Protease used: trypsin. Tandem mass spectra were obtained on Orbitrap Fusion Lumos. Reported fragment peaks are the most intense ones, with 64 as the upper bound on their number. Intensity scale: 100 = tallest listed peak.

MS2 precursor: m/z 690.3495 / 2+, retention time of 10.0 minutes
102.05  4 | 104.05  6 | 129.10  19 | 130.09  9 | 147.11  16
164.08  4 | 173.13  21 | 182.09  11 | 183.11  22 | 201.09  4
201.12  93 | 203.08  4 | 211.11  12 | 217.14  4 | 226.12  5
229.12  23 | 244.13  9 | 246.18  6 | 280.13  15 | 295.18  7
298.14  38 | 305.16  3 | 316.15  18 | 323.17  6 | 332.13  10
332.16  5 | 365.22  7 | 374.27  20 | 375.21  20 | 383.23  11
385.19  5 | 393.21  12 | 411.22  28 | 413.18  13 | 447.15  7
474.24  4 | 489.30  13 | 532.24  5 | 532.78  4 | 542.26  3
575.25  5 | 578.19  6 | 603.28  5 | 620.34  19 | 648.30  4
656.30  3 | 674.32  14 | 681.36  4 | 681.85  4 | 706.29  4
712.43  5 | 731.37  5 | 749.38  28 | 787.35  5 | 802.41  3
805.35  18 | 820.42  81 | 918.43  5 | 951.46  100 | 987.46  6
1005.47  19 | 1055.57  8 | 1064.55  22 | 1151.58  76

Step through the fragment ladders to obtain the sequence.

At charge 2+, a precursor m/z of 690.3495 gives a neutral mass of 1378.684 Da.

y-ion ladder, read starting at the C-terminus, from H2O plus a proton (19.018):
y1 147.11: +128.09 = K
y2 246.18: +99.07 = V
y3 374.27: +128.09 = K
y4 489.30: +115.03 = D
y5 620.34: +131.04 = M
y6 749.38: +129.04 = E
y7 820.42: +71.04 = A
y8 951.46: +131.04 = M
y9 1064.55: +113.09 = L/I
y10 1151.58: +87.03 = S
Delta mass, final y ion to intact peptide (MH+): 228.11 = a mass that would fit D + L/I, or E + V, or M + P

b-ion series, N-terminus onward, starting at 1.007 (a proton):
b2 229.12: +228.11 = a mass that would fit D + L/I, or E + V, or M + P
b3 316.15: +87.03 = S

So far the sequence reads <228.11>SLMAEMDKVK, with masses in place of the unread parts. L stands for leucine or isoleucine, which have the same mass.

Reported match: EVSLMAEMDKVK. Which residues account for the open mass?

228.11 = EV (calculated 228.111)
Its calculated mass is 1378.684 Da, and the precursor gives 1378.684.

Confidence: 99%
Labelled peaks: 102.05 [a1+] | 104.05 [imm(M)] | 129.10 [y1-H2O+] | 130.09 [y1-NH3+] | 147.11 [y1+] | 201.09 [internal AE] | 201.12 [a2+] | 203.08 [internal MA] | 211.11 [b2-H2O+] | 229.12 [b2+] | 244.13 [internal DK] | 246.18 [y2+] | 298.14 [b3-H2O+] | 316.15 [b3+] | 332.13 [internal MAE] | 332.16 [internal SLM] | 374.27 [y3+] | 411.22 [b4-H2O+] | 447.15 [internal AEMD] | 474.24 [internal MDKV] | 489.30 [y4+] | 532.78 [y9++] | 542.26 [b5-H2O+] | 620.34 [y5+] | 731.37 [y6-H2O+] | 749.38 [y6+] | 802.41 [y7-H2O+] | 820.42 [y7+] | 951.46 [y8+] | 1064.55 [y9+] | 1151.58 [y10+]